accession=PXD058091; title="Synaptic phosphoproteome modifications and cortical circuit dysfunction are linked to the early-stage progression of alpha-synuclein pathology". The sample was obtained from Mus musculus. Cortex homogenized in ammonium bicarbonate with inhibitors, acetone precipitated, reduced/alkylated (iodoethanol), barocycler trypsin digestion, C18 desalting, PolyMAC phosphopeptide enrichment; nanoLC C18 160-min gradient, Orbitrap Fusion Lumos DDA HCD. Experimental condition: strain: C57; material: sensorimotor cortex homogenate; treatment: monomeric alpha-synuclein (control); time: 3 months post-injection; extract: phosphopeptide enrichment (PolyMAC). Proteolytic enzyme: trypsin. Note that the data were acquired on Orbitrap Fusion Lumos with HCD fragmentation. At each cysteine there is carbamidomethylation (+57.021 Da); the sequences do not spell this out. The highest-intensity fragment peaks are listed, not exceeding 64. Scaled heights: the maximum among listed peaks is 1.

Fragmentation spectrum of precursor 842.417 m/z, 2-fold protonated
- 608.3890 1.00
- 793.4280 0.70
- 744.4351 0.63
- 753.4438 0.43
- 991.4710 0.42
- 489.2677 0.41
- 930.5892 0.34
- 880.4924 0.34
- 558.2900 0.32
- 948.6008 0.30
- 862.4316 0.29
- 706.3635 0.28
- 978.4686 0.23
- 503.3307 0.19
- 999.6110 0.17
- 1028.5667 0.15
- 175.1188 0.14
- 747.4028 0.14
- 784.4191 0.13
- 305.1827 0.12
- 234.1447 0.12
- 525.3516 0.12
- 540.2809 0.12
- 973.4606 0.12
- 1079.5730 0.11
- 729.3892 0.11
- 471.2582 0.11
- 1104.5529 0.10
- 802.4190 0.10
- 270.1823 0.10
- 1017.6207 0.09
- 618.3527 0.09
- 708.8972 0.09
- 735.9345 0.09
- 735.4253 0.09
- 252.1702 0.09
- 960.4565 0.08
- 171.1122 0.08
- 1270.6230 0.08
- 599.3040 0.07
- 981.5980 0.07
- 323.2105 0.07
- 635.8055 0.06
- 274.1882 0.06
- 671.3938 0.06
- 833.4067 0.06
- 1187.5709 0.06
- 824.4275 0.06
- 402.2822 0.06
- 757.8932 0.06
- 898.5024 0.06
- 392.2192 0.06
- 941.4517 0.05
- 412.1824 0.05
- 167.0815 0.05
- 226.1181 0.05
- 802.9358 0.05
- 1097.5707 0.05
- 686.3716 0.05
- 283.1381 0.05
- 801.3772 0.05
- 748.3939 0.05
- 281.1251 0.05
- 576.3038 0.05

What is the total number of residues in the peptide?
15 residues in total.

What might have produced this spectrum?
{"VAVVRT[Phospho]PPKS[Phospho]PSASK": "95%"}

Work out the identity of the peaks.
171.1122 [b2], 234.1447 [y2], 252.1702 [b3-H2O], 270.1823 [b3], 305.1827 [y3], 323.2105 [int. PPK], 392.2192 [y4], 471.2582 [y5-H2O], 489.2677 [y5], 525.3516 [b5], 558.2900 [y6-H3PO4], 608.3890 [b6-H3PO4], 706.3635 [b6], 793.4280 [precursor-H3PO4²⁺], 833.4067 [precursor-H2O²⁺], 880.4924 [y9-H3PO4], 930.5892 [b9-H3PO4], 960.4565 [y9-H2O], 978.4686 [y9], 1028.5667 [b9]